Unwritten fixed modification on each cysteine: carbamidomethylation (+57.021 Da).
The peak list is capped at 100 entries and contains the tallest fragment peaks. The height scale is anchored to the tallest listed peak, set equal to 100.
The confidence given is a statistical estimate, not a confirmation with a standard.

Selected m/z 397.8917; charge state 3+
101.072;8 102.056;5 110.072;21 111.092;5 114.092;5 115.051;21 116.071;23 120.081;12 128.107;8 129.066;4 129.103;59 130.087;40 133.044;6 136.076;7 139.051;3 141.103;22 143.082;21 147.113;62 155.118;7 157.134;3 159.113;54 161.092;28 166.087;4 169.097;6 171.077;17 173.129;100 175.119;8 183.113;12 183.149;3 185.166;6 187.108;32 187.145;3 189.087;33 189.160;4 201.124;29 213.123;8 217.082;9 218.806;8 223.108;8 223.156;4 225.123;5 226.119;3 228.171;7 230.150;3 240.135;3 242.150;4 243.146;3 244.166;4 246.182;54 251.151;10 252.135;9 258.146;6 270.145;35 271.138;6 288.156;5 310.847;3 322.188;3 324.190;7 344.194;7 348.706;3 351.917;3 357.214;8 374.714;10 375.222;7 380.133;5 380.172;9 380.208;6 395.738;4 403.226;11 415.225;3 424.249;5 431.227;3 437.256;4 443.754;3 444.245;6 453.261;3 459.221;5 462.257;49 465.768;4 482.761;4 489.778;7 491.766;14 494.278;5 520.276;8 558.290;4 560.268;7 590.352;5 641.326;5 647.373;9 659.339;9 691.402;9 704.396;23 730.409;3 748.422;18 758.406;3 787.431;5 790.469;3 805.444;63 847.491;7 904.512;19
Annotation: 147.113 -> y1 +K, 246.182 -> y2 +V, 375.222 -> y3 +E, 462.257 -> y4 +S, 704.396 -> y5 +K(gg), 805.444 -> y6 +T, 403.226 -> y6^2, 904.512 -> y7 +V, 187.108 -> b2 +VS, 288.156 -> b3 +T, 730.409 -> b6 +VTK(gg), 129.103 -> y1-H2O, 130.087 -> y1-NH3, 228.171 -> y2-H2O, 357.214 -> y3-H2O, 444.245 -> y4-H2O, 787.431 -> y6-H2O, 443.754 -> y7-H2O^2, 494.278 -> y8-H2O^2, 169.097 -> b2-H2O, 270.145 -> b3-H2O, 159.113 -> a2, 431.227 -> internal TK(gg)S, 459.221 -> internal K(gg)SE, 558.290 -> internal K(gg)SEV, 560.268 -> internal TK(gg)SE, 102.056 -> immonium E
Hits:
1. VSTVTK(gg)SEVK, secure, 99%
PTMs: a diglycine remnant of ubiquitin on K6
Precursor mass error: +2.2 ppm
Share of listed intensity explained: 45%
Protein match: Armadillo repeat-containing X-linked protein 5 (ARMCX5, Q6P1M9)
Residues: 116-125
Species: Homo sapiens
Precursor neutral mass: 1190.653 Da

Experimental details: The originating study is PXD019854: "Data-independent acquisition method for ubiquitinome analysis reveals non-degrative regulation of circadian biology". The biological source of the sample is Homo sapiens. Conditions of this sample: strain: U2OS; material: cells; treatment: MG132 (proteasome inhibitor); dose: 10 µM; time: 4 h; medium: DMEM with 10% fetal bovine serum; extract: diGly (K-ε-GG) antibody enrichment; fraction: pool P2. The protease used was trypsin. Fragment spectra were generated by HCD and measured on Q Exactive.